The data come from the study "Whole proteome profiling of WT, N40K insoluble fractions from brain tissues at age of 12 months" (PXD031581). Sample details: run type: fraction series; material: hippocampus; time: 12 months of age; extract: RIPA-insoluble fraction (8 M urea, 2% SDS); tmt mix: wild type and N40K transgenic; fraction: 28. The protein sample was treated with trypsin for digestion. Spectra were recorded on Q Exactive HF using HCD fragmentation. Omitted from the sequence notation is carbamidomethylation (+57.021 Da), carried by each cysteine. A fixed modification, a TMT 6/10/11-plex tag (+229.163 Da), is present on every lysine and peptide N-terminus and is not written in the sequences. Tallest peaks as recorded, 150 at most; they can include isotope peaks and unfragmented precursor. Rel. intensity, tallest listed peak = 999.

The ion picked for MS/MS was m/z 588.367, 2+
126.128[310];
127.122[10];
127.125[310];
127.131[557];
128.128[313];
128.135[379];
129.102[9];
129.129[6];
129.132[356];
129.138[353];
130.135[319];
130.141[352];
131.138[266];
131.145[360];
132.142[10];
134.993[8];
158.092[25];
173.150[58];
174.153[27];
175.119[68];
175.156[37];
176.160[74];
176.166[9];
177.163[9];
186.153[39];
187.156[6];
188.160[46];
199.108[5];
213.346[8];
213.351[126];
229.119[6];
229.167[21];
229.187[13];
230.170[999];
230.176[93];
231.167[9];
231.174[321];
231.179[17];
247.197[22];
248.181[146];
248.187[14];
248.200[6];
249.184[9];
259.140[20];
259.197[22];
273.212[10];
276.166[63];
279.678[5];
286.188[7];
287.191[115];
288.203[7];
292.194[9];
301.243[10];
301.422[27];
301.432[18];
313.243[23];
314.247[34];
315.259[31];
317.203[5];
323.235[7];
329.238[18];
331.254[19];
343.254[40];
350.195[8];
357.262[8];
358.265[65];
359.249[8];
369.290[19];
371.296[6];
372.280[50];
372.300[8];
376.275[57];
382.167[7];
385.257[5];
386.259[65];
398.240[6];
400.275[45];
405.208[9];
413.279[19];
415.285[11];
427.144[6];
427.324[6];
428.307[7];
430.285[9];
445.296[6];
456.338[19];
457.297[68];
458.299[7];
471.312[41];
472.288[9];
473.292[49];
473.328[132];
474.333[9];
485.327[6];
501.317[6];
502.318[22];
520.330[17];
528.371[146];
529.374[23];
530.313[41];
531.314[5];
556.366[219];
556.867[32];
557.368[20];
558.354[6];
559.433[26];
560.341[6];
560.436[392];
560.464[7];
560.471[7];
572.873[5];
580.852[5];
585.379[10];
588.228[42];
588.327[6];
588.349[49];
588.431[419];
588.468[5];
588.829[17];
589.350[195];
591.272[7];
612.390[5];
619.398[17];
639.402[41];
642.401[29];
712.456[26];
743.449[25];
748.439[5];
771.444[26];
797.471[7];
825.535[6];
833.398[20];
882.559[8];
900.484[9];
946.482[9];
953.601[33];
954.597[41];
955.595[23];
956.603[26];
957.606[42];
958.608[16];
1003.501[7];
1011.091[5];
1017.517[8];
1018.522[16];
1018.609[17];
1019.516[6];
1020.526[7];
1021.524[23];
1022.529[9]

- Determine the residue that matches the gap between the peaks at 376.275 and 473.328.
  The observed gap, 97.053, agrees with the residue mass of proline (P), 97.053.

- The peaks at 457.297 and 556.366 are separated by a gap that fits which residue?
  The interval measures 99.069 and matches valine (V), residue mass 99.068.

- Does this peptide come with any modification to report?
  Yes. The peptide carries the following: oxidation on M5.

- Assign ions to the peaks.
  [(376.275, "y1 +K"), (473.328, "y2 +P"), (287.191, "b1 +G"), (400.275, "b2 +L"), (457.297, "b3 +G"), (556.366, "b4 +V"), (358.265, "y1-H2O"), (359.249, "y1-NH3"), (712.456, "y5-CH4SO"), (825.535, "y6-CH4SO"), (639.402, "b5-CH4SO"), (259.197, "a1"), (372.280, "a2"), (528.371, "a4"), (230.170, "tag ion"), (126.128, "reporter ion"), (127.122, "reporter ion"), (127.125, "reporter ion"), (127.131, "reporter ion"), (128.128, "reporter ion"), (128.135, "reporter ion"), (129.129, "reporter ion"), (129.132, "reporter ion"), (129.138, "reporter ion"), (130.135, "reporter ion"), (130.141, "reporter ion"), (131.138, "reporter ion"), (131.145, "reporter ion"), (132.142, "reporter ion iso1"), (231.174, "tag ion iso1"), (458.299, "b3 iso1"), (474.333, "y2 iso1"), (529.374, "a4 iso1"), (557.368, "b4 iso1")]

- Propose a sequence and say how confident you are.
  - GLGVM[Oxidation]PK (0.99)
Another precursor seems to contribute: LLEGEETR, 2+, precursor 588.33. Ions: y1 175.119, y2 276.166, y3 405.208, b2 456.338, b3 585.379, y5 591.272, b4 642.401, b5 771.444, y7 833.398, b6 900.484